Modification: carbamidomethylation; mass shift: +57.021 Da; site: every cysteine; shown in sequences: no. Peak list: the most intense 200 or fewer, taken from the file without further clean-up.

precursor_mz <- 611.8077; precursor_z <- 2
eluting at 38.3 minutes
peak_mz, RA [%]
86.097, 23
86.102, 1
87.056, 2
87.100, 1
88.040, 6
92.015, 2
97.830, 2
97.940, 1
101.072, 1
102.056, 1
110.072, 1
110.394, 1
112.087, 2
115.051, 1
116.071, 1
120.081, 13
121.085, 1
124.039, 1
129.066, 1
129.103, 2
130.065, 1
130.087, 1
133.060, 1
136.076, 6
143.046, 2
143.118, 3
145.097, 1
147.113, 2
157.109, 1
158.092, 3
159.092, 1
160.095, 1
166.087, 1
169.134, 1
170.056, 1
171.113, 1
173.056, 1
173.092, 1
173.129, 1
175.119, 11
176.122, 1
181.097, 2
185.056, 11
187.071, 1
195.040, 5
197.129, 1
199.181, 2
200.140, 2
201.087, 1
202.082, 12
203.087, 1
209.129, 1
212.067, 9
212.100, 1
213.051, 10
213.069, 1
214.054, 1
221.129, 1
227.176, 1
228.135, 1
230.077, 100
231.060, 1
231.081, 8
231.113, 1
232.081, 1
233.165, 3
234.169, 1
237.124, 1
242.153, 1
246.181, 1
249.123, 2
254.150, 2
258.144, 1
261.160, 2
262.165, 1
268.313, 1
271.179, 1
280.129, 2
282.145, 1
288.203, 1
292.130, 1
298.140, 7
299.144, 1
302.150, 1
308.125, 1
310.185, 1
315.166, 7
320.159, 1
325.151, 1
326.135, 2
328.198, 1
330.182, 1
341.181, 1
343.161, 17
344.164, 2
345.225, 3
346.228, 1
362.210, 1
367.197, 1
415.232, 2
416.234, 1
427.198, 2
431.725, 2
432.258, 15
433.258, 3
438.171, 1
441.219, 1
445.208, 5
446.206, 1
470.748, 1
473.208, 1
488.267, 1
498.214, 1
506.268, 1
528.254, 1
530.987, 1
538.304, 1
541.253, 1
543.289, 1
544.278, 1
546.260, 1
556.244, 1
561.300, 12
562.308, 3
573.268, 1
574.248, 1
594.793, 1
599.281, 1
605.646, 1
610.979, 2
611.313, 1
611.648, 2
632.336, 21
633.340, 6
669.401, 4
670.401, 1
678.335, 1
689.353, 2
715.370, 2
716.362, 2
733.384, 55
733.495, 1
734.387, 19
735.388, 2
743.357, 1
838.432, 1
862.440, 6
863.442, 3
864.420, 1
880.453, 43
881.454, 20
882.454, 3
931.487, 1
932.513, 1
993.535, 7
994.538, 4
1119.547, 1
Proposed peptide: DNLFTAESGIR, high, 99%
Mass error: +1.5 ppm | Matched intensity: 81% | Bonds covered: 9 of 10 | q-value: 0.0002 | Observed mass: 1221.601 Da | Order not fixed by the main ion series: D1-N2
Peaks accounted for: 86.10 (Imm-L/I); 87.06 (Imm-N); 87.10 (Imm-L/I isotope); 88.04 (a1); 102.06 (Imm-E); 112.09 (Imm-R-NH3); 120.08 (Imm-F); 121.09 (Imm-F isotope); 143.12 (int. GI-CO); 145.10 (int. TA-CO); 157.11 (y1-H2O); 158.09 (y1-NH3); 171.11 (int. GI); 173.09 (int. TA); 175.12 (y1); 176.12 (y1 isotope); 200.14 (int. NL-CO); 201.09 (int. AE); 202.08 (a2); 203.09 (a2 isotope); 212.07 (b2-H2O); 213.05 (b2-NH3); 213.07 (b2-H2O isotope); 214.05 (b2-NH3 isotope); 221.13 (int. FT-CO); 228.14 (int. NL); 230.08 (b2); 231.08 (b2 isotope); 231.11 (int. FT-H2O); 233.17 (int. LF-CO); 234.17 (int. LF-CO isotope); 249.12 (int. FT); 258.14 (int. SGI); 261.16 (int. LF); 262.17 (int. LF isotope); 271.18 (y2-NH3); 288.20 (y2); 302.15 (int. FTA-H2O); 315.17 (a3); 320.16 (int. FTA); 325.15 (b3-H2O); 326.14 (b3-NH3); 328.20 (y3-NH3); 343.16 (b3); 344.16 (b3 isotope); 345.23 (y3); 346.23 (y3 isotope); 362.21 (int. LFT); 367.20 (y7++); 415.23 (y4-NH3); 416.23 (y4-NH3 isotope); 431.73 (y8-H2O++); 432.26 (y4); 433.26 (y4 isotope); 473.21 (b4-NH3); 488.27 (y9-H2O++); 543.29 (y5-H2O); 544.28 (y5-NH3); 561.30 (y5); 562.31 (y5 isotope); 573.27 (b5-H2O); 574.25 (b5-NH3); 632.34 (y6); 633.34 (y6 isotope); 715.37 (y7-H2O); 716.36 (y7-NH3); 733.38 (y7); 734.39 (y7 isotope); 735.39 (y7 2nd isotope); 862.44 (y8-H2O); 863.44 (y8-H2O isotope); 880.45 (y8); 881.45 (y8 isotope); 882.45 (y8 2nd isotope); 993.54 (y9); 994.54 (y9 isotope)

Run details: Organism of origin: Sus scrofa domesticus. Porcine hearts decellularized and processed to ECM hydrogel; bottom-up proteomics digestion; LC-MS/MS on Q Exactive HF. Experimental condition: material: decellularized heart extracellular matrix hydrogel. Proteins were digested with trypsin. Acquisition: HCD on Q Exactive HF.